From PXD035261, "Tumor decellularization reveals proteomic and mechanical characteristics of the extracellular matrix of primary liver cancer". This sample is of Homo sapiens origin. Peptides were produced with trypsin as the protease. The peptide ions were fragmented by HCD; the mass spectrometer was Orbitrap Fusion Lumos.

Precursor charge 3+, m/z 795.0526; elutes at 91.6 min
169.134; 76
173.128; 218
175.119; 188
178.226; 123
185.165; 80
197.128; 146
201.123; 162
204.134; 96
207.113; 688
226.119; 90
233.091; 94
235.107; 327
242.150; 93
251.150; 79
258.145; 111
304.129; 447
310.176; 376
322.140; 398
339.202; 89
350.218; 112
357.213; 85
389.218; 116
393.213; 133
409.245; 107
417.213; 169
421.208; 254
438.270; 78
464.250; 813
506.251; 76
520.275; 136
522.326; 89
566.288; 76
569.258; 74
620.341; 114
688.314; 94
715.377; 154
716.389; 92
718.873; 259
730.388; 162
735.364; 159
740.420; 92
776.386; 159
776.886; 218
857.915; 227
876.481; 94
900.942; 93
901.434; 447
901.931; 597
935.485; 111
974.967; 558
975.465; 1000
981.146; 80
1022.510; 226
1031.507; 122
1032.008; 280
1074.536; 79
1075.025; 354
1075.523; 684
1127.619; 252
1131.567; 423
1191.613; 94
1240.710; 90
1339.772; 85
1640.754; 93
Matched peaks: y2 310.176 | y3 409.245 | y4 522.326 | y12^2+ 718.873 | y13^2+ 776.386 | y14^2+ 857.915 | y15^2+ 901.434 | y16^2+ 974.967 | y17^2+ 1031.507 | y18^2+ 1075.025 | b2 235.107 | b3 322.140 | y17-H2O^2+ 1022.510 | b3-H2O 304.129 | b4-H2O 417.213 | a2 207.113 | y13^2+ isotope 776.886 | y15^2+ isotope 901.931 | y16^2+ isotope 975.465 | y17^2+ isotope 1032.008 | y18^2+ isotope 1075.523
Peptide call: AYSLFSYN[Deamidated]TQGRDN[Deamidated]ELLVYK - 60%; AYSLFSYN[Deamidated]TQ[Deamidated]GRDNELLVYK - 35%